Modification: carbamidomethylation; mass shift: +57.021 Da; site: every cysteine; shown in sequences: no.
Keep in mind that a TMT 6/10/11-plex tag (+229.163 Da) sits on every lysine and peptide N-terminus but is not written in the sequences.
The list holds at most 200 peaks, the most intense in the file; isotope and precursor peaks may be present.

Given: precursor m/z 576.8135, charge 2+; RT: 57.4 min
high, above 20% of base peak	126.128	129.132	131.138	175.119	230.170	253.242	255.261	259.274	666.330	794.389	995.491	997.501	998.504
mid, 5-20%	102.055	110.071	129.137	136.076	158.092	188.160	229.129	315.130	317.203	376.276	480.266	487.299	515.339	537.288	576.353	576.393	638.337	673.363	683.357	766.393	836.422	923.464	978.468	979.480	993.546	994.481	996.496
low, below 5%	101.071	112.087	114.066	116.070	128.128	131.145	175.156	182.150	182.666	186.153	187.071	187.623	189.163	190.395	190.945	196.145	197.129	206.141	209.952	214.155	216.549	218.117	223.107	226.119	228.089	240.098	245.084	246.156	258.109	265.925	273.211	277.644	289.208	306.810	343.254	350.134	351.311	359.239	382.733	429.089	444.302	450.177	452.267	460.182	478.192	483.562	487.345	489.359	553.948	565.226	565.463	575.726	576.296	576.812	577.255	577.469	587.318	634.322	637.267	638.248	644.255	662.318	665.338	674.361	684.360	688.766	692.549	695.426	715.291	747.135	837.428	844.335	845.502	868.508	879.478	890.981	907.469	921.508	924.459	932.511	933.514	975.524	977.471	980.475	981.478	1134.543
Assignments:
y1 175.119
y2 246.156
y3 359.239
y4 487.299
y6 673.363
y7 836.422
b1 317.203
b2 480.266
b3 537.288
b4 666.330
b5 794.389
b6 907.469
y1-NH3 158.092
y2-NH3 229.129
a1 289.208
a2 452.267
a4 638.337
a5 766.393
a6 879.478
prec²⁺ 576.812
internal GEQ 315.130
internal YGE 350.134
internal YGEQ 478.192
imm Q 101.071
imm E 102.055
imm R-NH3 112.087
imm Y 136.076
whole tag 230.170
reporter ion 126.128
reporter ion 128.128
reporter ion 129.132
reporter ion 129.137
reporter ion 131.138
reporter ion 131.145
y6 isotope 674.361
y7 isotope 837.428
Assignment: SYGEQIAR
Confidence: confident, 99%
Elemental formula: C47[13C]4H82N13[15N]O16; Calculated monoisotopic mass: 1151.6138 Da; Bond coverage: 7 of 7; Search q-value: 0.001; Protein: Programmed cell death 6-interacting protein (MGAL_10B068196, A0A8B6D9E3); Location: 270-277; Observed mass: 1151.612 Da; Stretches of unproven order: none
Probably mixed in: ITAPTATEAGHCDR [z=3] - b2 444.302, y3 450.177, b3 515.339, y5 644.255, y6 715.291, y7 844.335

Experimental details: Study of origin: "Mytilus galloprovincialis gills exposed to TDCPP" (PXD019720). The specimen is from Mytilus galloprovincialis. Recorded for this sample: run type: fraction series; material: gills; mixed conditions: control, solvent control (acetone) and TDCPP 10 µg/L at 7 and 28 days; extract: high pH reversed-phase peptide fraction; fraction: fraction 2. The digest was prepared with trypsin. The data come from LTQ Orbitrap Elite.